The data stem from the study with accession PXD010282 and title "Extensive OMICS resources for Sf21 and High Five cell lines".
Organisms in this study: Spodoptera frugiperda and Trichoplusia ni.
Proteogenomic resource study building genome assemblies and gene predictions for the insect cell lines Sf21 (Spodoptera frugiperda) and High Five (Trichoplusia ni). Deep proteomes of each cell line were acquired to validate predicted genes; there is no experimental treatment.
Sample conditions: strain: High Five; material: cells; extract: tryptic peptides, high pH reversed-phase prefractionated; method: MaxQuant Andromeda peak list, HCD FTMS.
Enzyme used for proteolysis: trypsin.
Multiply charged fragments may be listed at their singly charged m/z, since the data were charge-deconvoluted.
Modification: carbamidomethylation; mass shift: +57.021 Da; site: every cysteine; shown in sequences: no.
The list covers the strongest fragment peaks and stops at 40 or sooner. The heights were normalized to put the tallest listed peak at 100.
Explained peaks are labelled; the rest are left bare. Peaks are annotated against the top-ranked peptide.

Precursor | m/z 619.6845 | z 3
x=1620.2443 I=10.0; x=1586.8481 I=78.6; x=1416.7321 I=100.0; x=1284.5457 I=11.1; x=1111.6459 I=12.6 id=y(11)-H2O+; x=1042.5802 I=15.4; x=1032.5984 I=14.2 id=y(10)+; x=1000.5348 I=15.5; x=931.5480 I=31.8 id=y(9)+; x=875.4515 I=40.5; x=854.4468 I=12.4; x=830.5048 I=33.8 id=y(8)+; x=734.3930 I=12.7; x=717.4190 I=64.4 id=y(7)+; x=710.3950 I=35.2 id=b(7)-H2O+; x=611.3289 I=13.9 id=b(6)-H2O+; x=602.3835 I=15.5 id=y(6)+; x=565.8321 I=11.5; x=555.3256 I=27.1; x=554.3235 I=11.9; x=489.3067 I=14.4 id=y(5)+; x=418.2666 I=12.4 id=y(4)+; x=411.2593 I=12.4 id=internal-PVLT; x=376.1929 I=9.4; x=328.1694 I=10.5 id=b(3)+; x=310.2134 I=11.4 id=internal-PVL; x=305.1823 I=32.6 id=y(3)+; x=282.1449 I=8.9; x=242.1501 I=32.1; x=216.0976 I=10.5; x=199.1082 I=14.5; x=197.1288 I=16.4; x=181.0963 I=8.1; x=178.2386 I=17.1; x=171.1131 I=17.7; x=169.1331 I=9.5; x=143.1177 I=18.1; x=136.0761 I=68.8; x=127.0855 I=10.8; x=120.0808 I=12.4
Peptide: MPVLTSVPTTLDLALTGK
Reliability: 99%
Calculated monoisotopic mass: 1856.0329 Da
Precursor error: -0.7 ppm
Explained intensity: 34%
Bond coverage: 9 of 17
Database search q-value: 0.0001
Source protein: Trifunctional enzyme subunit alpha, mitochondrial (LOC113493488, A0A7E5VG73)
Residues: 185-202
Organism: Trichoplusia ni
Measured neutral mass: 1856.032 Da